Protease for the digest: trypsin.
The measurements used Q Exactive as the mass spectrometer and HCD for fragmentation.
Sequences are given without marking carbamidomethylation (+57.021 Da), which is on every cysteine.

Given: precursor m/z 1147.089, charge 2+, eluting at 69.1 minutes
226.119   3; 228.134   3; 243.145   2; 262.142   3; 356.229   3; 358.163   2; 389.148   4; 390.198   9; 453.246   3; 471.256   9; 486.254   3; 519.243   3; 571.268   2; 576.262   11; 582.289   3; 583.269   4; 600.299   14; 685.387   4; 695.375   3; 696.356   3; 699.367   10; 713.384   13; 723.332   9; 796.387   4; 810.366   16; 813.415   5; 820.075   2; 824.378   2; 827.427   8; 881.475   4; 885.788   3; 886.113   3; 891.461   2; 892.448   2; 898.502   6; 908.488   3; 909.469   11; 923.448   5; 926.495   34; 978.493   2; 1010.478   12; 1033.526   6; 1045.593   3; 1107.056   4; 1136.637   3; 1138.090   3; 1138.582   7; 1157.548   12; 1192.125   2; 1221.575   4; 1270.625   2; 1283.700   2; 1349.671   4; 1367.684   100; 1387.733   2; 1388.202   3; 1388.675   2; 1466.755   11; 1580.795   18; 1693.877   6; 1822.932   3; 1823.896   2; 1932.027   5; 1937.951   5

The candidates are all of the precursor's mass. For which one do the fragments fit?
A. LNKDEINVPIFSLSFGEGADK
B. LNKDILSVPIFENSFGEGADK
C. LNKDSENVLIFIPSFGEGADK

Chosen: A (LNKDEINVPIFSLSFGEGADK). b and y ions matched in the spectrum: 26 for A, 13 for B and 12 for C.

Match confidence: very strong, 99%
Fragment annotation:
ion	m/z
b2	228.134
NK internal	243.145
y2	262.142
b3	356.229
DEI internal	358.163
y4	390.198
b4-H2O	453.246
b4	471.256
KDEI internal	486.254
y5	519.243
y6	576.262
b5-H2O	582.289
b5-NH3	583.269
b5	600.299
a6	685.387
b6-H2O	695.375
b6-NH3	696.356
b6	713.384
y7	723.332
y8	810.366
b7	827.427
a8	898.502
b8-H2O	908.488
b8-NH3	909.469
y9	923.448
b8	926.495
y10	1010.478
y19++	1033.526
b10	1136.637
p-H2O++	1138.090
p-NH3++	1138.582
y11	1157.548
y12	1270.625
b11	1283.700
y13-H2O	1349.671
y13	1367.684
y14	1466.755
y15	1580.795
y16	1693.877
y17	1822.932
y18	1937.951